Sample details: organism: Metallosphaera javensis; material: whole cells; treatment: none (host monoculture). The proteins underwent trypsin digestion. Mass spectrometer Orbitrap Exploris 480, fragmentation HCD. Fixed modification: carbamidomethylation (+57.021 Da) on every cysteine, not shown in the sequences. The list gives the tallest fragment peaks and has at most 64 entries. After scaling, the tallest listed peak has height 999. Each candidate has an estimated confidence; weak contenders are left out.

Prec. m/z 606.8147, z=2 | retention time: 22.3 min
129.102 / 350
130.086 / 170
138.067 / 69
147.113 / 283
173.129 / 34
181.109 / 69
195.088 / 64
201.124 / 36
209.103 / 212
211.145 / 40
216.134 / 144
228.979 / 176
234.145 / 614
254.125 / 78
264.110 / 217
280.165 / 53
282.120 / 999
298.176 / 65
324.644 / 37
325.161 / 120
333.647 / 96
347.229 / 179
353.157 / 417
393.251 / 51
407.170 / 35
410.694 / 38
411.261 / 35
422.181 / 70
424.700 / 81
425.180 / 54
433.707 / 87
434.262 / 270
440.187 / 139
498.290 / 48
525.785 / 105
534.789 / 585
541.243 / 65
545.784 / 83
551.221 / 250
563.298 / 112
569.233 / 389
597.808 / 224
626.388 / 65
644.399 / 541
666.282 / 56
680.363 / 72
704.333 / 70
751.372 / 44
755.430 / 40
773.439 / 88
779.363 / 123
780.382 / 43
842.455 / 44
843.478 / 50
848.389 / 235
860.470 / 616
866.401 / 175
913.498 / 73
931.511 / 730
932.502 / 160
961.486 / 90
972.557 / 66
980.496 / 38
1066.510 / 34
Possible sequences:
1. SGHASEPLSLSK, probability 0.99
Precursor mass error: +0.2 ppm
Share of listed intensity explained: 90%
Bond coverage: 11 of 11
Measured neutral mass: 1211.615 Da
Fragment matches:
147.11 → y1 +K
234.15 → y2 +S
347.23 → y3 +L
434.26 → y4 +S
644.40 → y6 +PL
773.44 → y7 +E
860.47 → y8 +S
931.51 → y9 +A
534.79 → y10++ +H
563.30 → y11++ +G
282.12 → b3 +SGH
353.16 → b4 +A
440.19 → b5 +S
569.23 → b6 +E
666.28 → b7 +P
333.65 → b7++
779.36 → b8 +L
866.40 → b9 +S
433.71 → b9++
1066.51 → b11 +LS
129.10 → y1-H2O
130.09 → y1-NH3
216.13 → y2-H2O
626.39 → y6-H2O
755.43 → y7-H2O
842.46 → y8-H2O
913.50 → y9-H2O
525.79 → y10-H2O++
264.11 → b3-H2O
422.18 → b5-H2O
551.22 → b6-H2O
324.64 → b7-H2O++
848.39 → b9-H2O
424.70 → b9-H2O++
961.49 → b10-H2O
254.13 → a3
325.16 → a4
751.37 → a8
597.81 → precursor-H2O++
173.13 → internal-LS-CO
181.11 → internal-HA-CO
195.09 → internal-GH
201.12 → internal-LS
209.10 → internal-HA
211.15 → internal-PL
280.17 → internal-PLS-H2O
298.18 → internal-PLS
411.26 → internal-PLSL
425.18 → internal-HASE
498.29 → internal-PLSLS